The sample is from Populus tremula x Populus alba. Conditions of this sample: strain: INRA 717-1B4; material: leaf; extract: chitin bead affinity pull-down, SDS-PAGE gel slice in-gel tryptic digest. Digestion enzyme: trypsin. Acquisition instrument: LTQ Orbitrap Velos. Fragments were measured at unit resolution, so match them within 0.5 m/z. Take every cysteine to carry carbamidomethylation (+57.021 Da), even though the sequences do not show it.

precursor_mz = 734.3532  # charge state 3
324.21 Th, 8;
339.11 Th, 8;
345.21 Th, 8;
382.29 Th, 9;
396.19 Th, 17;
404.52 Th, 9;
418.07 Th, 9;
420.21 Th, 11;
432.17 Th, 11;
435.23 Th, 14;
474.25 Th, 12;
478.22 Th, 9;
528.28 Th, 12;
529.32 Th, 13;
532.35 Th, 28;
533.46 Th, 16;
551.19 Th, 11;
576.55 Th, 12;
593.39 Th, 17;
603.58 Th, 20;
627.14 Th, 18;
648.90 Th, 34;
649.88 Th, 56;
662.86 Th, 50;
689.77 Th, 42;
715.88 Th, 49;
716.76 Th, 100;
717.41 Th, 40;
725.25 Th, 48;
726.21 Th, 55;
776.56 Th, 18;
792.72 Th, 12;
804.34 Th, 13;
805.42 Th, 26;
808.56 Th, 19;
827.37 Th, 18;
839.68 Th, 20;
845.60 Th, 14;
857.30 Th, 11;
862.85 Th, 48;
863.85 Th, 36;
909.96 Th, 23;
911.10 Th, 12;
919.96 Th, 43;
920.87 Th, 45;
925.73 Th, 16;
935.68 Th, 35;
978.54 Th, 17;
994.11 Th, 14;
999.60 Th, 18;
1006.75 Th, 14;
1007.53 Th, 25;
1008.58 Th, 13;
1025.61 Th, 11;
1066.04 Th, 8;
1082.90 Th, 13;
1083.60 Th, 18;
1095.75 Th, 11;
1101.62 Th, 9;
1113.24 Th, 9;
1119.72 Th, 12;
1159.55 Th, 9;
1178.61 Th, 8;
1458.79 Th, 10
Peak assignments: 435.23 is y3 +LFR; 532.35 is y4 +P; 726.21 is y6 +GH; 839.68 is y7 +L; 1025.61 is y8 +W; 776.56 is y14++; 862.85 is y16++ +N[+0.9840]G; 919.96 is y17++ +D; 662.86 is y18+++ +M[+15.9949]; 478.22 is b5; 593.39 is b6 +N[+0.9840]; 1007.53 is y8-H2O; 1178.61 is y10-NH3; 345.21 is b4-H2O; 804.34 is b9-H2O; 805.42 is y15++ or b9-NH3; 1008.58 is y8-H2O iso1
Assignment: AGSM[+15.9949]DN[+0.9840]GDGIAIGWLGHPLFR [0.90]
Matched intensity: 29%; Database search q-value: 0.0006; Observed mass: 2200.038 Da; Order not fixed by the main ion series: A1-S3, D8-G13, G16-H17, L19-R21